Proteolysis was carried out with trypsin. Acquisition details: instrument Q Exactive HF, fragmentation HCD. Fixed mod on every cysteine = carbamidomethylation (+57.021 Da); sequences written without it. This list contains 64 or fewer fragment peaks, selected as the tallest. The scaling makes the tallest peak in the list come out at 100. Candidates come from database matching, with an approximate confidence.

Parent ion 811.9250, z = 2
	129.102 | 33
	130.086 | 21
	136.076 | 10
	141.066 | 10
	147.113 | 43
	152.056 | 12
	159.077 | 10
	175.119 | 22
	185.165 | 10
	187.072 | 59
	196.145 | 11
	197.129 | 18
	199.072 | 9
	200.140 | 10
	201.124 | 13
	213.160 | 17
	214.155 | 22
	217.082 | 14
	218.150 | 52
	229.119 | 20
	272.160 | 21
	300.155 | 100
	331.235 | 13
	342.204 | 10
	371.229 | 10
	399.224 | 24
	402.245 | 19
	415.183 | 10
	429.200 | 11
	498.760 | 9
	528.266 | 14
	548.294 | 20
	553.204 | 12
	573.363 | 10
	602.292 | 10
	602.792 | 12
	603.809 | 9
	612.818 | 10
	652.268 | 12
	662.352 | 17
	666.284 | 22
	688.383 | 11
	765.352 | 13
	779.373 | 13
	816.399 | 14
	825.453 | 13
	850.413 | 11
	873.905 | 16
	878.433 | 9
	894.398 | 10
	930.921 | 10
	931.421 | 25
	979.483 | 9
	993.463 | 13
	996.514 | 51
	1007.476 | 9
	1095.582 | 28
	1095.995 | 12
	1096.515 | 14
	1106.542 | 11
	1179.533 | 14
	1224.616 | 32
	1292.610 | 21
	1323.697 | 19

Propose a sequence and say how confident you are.
GEIVEVGNHDELIAK 99%

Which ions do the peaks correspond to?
{"y1": 147.113, "y2": 218.150, "y3": 331.235, "y5": 573.363, "y6": 688.383, "y7": 825.453, "y9": 996.514, "y9²⁺": 498.760, "y10": 1095.582, "y10²⁺": 548.294, "y11": 1224.616, "y11²⁺": 612.818, "y12": 1323.697, "y12²⁺": 662.352, "b2": 187.072, "b3": 300.155, "b4": 399.224, "b5": 528.266, "b11": 1179.533, "b12": 1292.610, "y1-H2O": 129.102, "y1-NH3": 130.086, "y2-H2O": 200.140, "y2-NH3": 201.124, "y9-NH3": 979.483, "y11-H2O²⁺": 603.809, "a2": 159.077, "a3": 272.160, "a4": 371.229, "int. IV-CO": 185.165, "int. IV": 213.160, "int. VE": 229.119, "int. EIV": 342.204}

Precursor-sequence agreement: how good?
A theoretical m/z of 811.9229 puts the error at +2.6 ppm.

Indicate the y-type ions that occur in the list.
y1, y2, y3, y5, y6, y7, y9, y10, y11 and y12.

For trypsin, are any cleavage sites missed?
None present.

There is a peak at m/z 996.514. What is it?
mz=996.514; ion=y9; description=the last 9 residues (GNHDELIAK), charge 1+